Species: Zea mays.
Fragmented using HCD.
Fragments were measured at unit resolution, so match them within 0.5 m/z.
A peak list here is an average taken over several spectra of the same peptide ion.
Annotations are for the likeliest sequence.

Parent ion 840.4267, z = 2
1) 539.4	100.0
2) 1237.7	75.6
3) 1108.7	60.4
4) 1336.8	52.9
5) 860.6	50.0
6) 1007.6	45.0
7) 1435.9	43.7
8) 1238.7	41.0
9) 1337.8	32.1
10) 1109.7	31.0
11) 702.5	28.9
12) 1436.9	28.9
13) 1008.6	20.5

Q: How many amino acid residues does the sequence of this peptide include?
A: The peptide is 15 residues long.

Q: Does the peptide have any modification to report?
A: Yes, the peptide has oxidation on M2.

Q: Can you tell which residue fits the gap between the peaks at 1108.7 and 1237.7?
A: The two peaks differ by 129.0; this matches glutamate (E), residue mass 129.0.

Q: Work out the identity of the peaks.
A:
y(5)	539.4
y(6)	702.5
y(8)	860.6
y(9)	1007.6
y(9)+i	1008.6
y(10)	1108.7
y(10)+i	1109.7
y(11)	1237.7
y(12)	1336.8
y(12)+i	1337.8
y(13)	1435.9
y(13)+i	1436.9

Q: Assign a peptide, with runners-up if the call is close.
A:
1. PM(ox)VVETFSAYPPLGR - 0.99

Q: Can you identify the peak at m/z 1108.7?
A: The signal at m/z 1108.7 is annotated y(10): the last 10 residues (TFSAYPPLGR), charge 1+.

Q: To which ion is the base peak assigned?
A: Ion y(5) is the peak at m/z 539.4: the last 5 residues (PPLGR), charge 1+.